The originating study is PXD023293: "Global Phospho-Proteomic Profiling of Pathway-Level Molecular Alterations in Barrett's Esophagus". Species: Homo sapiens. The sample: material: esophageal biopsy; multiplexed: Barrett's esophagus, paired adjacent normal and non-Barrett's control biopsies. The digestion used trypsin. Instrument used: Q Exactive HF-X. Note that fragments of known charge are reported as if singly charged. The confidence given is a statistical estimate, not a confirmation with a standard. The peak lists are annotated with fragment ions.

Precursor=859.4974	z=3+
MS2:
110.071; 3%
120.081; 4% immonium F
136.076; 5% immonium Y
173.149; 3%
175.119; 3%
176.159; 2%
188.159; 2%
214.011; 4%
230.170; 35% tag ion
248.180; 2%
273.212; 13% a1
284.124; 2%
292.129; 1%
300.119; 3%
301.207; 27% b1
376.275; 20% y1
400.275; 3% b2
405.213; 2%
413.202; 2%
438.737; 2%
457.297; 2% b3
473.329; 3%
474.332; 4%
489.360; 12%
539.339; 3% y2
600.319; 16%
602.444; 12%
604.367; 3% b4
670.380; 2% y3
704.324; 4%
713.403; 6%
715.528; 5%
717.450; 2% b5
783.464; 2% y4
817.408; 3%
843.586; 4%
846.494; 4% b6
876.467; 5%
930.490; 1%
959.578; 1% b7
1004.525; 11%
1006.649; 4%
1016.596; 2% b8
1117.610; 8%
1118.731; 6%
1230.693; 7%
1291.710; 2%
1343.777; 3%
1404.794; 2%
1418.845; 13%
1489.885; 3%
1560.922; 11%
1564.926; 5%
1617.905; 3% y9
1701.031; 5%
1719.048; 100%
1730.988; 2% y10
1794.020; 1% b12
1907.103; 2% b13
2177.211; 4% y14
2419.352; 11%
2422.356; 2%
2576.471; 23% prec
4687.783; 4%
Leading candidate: [TMT6plex]-AVGFLEIGYQK[TMT6plex]ELMYK[TMT6plex]
Match probability: 99%
Calculated monoisotopic mass: 2575.4693 Da; Precursor mass error: +0.4 ppm; Intensity explained: 35%; Backbone bonds with an ion: 12 of 15; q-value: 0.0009; Protein: Alpha-2-macroglobulin-like protein 1 (A2ML1, A8K2U0); Measured neutral mass: 2575.470 Da